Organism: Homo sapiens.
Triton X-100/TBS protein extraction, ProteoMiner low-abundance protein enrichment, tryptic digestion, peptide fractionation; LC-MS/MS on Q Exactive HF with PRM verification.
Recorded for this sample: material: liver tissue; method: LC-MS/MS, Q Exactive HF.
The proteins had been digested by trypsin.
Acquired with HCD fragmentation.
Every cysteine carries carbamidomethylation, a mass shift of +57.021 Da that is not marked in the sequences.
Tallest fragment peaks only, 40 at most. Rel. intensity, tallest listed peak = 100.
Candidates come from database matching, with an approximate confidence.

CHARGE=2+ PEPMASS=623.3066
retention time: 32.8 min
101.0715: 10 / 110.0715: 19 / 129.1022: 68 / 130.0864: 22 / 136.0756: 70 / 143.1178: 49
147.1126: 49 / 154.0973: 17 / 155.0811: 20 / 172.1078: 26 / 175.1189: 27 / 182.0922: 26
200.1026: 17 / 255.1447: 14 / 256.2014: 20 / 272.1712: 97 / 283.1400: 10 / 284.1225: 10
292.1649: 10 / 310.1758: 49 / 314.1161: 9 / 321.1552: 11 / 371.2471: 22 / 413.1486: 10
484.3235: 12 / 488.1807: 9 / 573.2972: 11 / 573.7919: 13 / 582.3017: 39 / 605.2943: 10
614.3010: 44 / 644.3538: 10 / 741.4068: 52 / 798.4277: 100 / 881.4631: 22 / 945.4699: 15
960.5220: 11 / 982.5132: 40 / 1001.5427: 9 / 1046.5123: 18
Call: QATM[Oxidation]GPCLVPR
Assignment confidence: very high
PTMs: oxidation on M4 | Elemental formula: C51H88N16O16S2 | Calculated monoisotopic mass: 1244.6006 Da | Precursor error: -1.5 ppm | Matched intensity: 53% | Cleavages seen: 8 of 10
Peak labels: y1+ +R at 175.1189, y2+ +P at 272.1712, y4+ +LV at 484.3235, y5+ +C at 644.3538, y6+ +P at 741.4068, y7+ +G at 798.4277, y8+ +M[Oxidation] at 945.4699, y9+ +T at 1046.5123, b2+ +QA at 200.1026, y2-NH3+ at 255.1447, y8-CH4SO+ at 881.4631, y9-CH4SO+ at 982.5132, b2-H2O+ at 182.0922, b3-H2O+ at 283.1400, b3-NH3+ at 284.1225, b5-NH3+ at 488.1807, a1+ at 101.0715, a2+ at 172.1078, parent-H2O++ at 614.3010, GP internal at 155.0811